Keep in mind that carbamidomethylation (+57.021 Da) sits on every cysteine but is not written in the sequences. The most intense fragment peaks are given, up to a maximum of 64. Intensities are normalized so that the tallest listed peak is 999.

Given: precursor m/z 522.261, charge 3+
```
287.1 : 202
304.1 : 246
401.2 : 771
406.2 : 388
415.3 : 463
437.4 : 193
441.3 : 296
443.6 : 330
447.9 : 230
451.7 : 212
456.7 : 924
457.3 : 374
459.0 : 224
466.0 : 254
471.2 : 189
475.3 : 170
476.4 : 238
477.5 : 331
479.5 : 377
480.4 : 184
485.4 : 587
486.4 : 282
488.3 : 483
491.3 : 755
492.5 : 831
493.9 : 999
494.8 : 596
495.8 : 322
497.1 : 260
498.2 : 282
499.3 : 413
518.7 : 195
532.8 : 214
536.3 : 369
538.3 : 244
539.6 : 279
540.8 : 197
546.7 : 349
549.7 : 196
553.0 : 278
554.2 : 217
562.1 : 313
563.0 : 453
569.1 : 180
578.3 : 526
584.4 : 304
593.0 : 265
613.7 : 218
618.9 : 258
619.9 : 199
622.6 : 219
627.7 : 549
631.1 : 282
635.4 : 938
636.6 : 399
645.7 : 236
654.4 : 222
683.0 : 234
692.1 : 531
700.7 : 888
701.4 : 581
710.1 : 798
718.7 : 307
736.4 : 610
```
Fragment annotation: 304.1: b2; 415.3: b7²⁺; 437.4: y8²⁺; 441.3: b3; 466.0: y9²⁺ or b8²⁺; 536.3: y5; 563.0: y11²⁺; 578.3: b4; 635.4: y6 or b5; 710.1: b13²⁺; 736.4: y7
Proposed peptide: FRHHGGHTVSSSQK
Assignment confidence: very high
Mods: none
Molecular formula: C66H101N25O20
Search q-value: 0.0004

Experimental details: The study covers Mus musculus and Rattus norvegicus. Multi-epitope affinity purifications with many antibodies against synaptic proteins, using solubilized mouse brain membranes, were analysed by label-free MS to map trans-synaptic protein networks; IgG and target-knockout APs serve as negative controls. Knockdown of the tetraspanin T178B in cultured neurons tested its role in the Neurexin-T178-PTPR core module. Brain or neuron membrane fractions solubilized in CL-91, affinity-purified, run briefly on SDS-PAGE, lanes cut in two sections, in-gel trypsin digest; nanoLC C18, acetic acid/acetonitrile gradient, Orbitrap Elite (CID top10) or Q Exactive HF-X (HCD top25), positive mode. The sample: material: brain membrane fraction; genotype: NRX3 knockout; treatment: affinity purification with anti-NRX3; method: Orbitrap Elite, CID top10. Peptides were produced with trypsin as the protease. Acquired with CID fragmentation. MS2 resolution: low (0.5 m/z tolerance).